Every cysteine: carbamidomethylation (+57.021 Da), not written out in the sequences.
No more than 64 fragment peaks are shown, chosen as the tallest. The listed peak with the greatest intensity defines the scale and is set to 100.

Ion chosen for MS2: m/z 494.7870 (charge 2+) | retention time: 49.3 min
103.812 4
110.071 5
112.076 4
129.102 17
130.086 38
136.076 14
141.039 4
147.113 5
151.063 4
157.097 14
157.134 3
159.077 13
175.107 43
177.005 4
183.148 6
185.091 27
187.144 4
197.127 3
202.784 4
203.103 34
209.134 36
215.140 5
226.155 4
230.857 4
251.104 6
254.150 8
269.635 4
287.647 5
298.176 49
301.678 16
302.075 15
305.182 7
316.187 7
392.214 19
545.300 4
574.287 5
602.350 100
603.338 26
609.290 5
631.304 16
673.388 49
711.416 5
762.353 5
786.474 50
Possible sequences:
  TTLAPLSSAK [very strong, 99%]
Chemical formula: C43H77N11O15; Precursor error: -0.6 ppm; Explained intensity: 70%; Backbone bonds with an ion: 6 of 9; Neutral mass: 987.559 Da; Order not fixed by the main ion series: P5-L6, S8-A9
Annotation: y_1-H2O 129.102; y_1-NH3 130.086; y_1 147.113; int SA 159.077; a_2 175.107; b_2-H2O 185.091; int TL-CO 187.144; int TL-H2O 197.127; b_2 203.103; int TL 215.140; b_3-H2O 298.176; y_6++ 301.678; y_3 305.182; b_3 316.187; y_4 392.214; y_6 602.350; y_7 673.388; y_8 786.474

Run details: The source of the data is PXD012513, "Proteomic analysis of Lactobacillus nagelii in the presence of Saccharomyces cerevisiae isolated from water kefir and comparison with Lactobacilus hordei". Recorded for this sample: organism: Liquorilactobacillus hordei; strain: TMW 1.1822; material: whole culture cells; treatment: none (single culture); time: 10 hour; medium: water kefir medium. Digestion protease: trypsin. The mass spectrometer used was Q Exactive HF, with HCD as the fragmentation method.